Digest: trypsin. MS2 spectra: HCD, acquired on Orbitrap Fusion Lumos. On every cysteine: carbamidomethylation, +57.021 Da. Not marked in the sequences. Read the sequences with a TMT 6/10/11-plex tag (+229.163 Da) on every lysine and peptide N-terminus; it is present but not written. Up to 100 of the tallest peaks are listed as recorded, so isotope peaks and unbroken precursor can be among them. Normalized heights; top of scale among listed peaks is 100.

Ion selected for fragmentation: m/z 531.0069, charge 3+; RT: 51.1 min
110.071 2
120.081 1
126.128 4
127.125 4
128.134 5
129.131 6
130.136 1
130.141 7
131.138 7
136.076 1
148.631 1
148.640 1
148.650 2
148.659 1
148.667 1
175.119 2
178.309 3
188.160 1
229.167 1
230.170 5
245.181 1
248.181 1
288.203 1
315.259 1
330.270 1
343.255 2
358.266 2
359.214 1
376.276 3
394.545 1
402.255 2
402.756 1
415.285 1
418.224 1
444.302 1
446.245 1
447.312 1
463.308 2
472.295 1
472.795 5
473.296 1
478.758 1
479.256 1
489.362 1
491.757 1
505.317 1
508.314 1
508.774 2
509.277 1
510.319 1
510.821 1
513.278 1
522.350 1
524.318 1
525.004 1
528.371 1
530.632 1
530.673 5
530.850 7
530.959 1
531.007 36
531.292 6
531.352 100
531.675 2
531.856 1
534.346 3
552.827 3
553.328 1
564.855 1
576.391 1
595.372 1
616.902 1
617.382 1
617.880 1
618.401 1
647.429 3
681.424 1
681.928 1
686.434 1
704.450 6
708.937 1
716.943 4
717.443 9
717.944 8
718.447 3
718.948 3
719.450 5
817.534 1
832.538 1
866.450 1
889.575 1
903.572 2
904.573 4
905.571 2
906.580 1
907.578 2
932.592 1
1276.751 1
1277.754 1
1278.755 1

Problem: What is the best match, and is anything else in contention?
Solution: ELKDAISK, 0.99

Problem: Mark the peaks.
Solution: p+++ at 531.01, tag reporter at 130.14, tag reporter at 131.14, tag reporter at 129.13, intact tag at 230.17, tag reporter at 128.13, b4++ at 472.80, tag reporter at 126.13, tag reporter at 127.13, y1 at 376.28, y4 at 647.43, y2 at 463.31, y1-H2O at 358.27, b4++ 13C at 473.30, y7++ at 616.90, b5++ at 508.31, b6++ at 564.86, y3 at 576.39, p-H2O+++ at 525.00, a2 at 444.30, b2 at 472.30, b1 at 359.21, b3++ at 415.29, tag reporter at 130.14

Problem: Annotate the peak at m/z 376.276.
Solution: m/z 376.276 is assigned as y1, that is, the last residue (K), charge 1+.

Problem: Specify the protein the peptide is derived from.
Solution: Eukaryotic translation initiation factor 5B (AT9943_LOCUS5686, A0A7G2E3E1), residues 630 to 637; number of other genes with the same peptide: 5.

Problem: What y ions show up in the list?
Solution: y1, y2, y3, y4 and y7.

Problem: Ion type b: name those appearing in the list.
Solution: b1, b2, b3, b4, b5 and b6.